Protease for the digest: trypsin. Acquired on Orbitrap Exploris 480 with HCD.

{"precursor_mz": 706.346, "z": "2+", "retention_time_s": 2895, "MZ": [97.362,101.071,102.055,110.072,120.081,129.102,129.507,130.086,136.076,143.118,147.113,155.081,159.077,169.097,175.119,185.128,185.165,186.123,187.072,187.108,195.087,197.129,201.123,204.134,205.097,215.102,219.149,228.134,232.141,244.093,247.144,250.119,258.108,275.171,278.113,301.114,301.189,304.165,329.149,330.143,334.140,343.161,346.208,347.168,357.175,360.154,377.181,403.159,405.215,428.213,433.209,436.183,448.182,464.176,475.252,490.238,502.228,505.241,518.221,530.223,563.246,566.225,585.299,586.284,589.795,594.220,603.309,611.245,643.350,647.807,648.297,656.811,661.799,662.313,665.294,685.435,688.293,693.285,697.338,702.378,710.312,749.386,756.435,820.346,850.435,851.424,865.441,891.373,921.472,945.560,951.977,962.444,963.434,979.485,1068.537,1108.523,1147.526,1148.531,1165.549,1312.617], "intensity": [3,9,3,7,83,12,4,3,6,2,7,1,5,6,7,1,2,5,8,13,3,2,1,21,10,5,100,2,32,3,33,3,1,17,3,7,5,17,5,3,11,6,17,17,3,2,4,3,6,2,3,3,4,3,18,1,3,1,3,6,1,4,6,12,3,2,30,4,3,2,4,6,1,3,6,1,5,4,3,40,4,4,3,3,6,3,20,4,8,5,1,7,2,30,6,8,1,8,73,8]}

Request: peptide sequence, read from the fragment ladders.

The precursor has m/z 706.346 and charge 2+, which gives a neutral mass of 1410.677 Da.

y ions read from the C-terminal end; the starting point is water plus a proton (19.018):
y1 147.113: +128.095 = K
y2 204.134: +57.021 = G
y3 275.171: +71.037 = A
y4 346.208: +71.037 = A
y5 475.252: +129.044 = E
y6 603.309: +128.057 = Q
y7 702.378: +99.069 = V
y8 865.441: +163.063 = Y
y9 979.485: +114.044 = N
y10 1108.523: +129.038 = E
y11 1165.549: +57.026 = G
y12 1312.617: +147.068 = F
MH+ exceeds the last y ion by 99.07, corresponding to V

From the N-terminus, the b series, with one proton (1.007) as its origin:
b2 247.144: +246.137 = a gap (could be F + V, in either order)
b3 304.165: +57.021 = G
b4 433.209: +129.044 = E
b6 710.312: +277.103 = a gap (could be N + Y, in either order)

VFGENYVQEAAGK, calculated mass 1410.678 Da, is the peptide that was matched.

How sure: 99%
Labelled peaks: 101.071 [imm. Q] | 102.055 [imm. E] | 120.081 [imm. F] | 129.102 [y1-H2O] | 130.086 [y1-NH3] | 136.076 [imm. Y] | 147.113 [y1] | 159.077 [internal GE-CO] | 186.123 [y2-H2O] | 187.072 [internal GE] | 187.108 [y2-NH3] | 204.134 [y2] | 205.097 [internal FG] | 219.149 [a2] | 228.134 [internal VQ] | 244.093 [internal EN] | 247.144 [b2] | 250.119 [internal NY-CO] | 258.108 [internal QE] | 275.171 [y3] | 278.113 [internal NY] | 301.114 [internal GEN] | 304.165 [b3] | 334.140 [internal FGE] | 346.208 [y4] | 357.175 [internal VQE] | 377.181 [internal NYV] | 405.215 [a4] | 428.213 [internal VQEA] | 433.209 [b4] | 448.182 [internal FGEN] | 464.176 [internal GENY] | 475.252 [y5] | 505.241 [internal NYVQ] | 530.223 [b5-NH3] | 585.299 [y6-H2O] | 586.284 [y6-NH3] | 603.309 [y6] | 647.807 [y12-H2O²⁺] | 648.297 [y12-NH3²⁺] | 656.811 [y12²⁺] | 693.285 [b6-NH3] | 697.338 [p-H2O²⁺] | 702.378 [y7] | 710.312 [b6] | 865.441 [y8] | 979.485 [y9] | 1108.523 [y10] | 1148.531 [y11-NH3] | 1165.549 [y11] | 1312.617 [y12]